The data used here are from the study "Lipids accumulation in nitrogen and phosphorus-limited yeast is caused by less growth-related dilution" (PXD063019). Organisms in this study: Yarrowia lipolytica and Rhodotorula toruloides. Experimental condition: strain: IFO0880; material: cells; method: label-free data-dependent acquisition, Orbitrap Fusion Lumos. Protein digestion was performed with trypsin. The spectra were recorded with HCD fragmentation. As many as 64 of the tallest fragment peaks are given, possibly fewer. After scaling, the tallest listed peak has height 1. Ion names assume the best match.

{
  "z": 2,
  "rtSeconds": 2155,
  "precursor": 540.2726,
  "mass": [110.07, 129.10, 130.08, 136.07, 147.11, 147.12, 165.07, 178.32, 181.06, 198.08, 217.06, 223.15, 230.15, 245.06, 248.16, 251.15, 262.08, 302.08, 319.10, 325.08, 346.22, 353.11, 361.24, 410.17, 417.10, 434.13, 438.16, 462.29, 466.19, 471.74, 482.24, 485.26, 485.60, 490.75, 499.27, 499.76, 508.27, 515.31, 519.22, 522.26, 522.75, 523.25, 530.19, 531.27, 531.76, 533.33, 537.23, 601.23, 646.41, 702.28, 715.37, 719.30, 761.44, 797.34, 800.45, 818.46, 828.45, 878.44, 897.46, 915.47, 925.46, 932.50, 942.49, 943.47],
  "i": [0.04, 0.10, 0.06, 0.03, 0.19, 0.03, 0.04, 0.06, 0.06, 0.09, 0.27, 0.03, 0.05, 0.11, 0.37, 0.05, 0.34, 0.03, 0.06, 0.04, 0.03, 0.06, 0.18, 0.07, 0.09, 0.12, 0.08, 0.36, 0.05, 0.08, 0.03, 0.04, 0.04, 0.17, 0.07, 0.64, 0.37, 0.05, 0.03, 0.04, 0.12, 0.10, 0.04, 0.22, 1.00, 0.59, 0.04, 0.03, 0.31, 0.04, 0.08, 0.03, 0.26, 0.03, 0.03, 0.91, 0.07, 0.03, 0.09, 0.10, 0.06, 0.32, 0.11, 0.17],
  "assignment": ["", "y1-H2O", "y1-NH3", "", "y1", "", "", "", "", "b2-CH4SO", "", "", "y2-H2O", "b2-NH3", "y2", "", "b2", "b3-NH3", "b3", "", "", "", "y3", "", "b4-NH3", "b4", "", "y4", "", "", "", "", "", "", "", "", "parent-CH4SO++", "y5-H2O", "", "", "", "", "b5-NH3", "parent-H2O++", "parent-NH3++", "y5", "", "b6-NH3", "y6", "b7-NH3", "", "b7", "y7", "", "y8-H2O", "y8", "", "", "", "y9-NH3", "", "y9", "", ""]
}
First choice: M(+15.99)NGDLATLTK (firm, 99%)
Chemical formula: C44H78N12O17S; Calculated monoisotopic mass: 1078.5329 Da; Observed mass: 1078.531 Da; Order taken from the database: none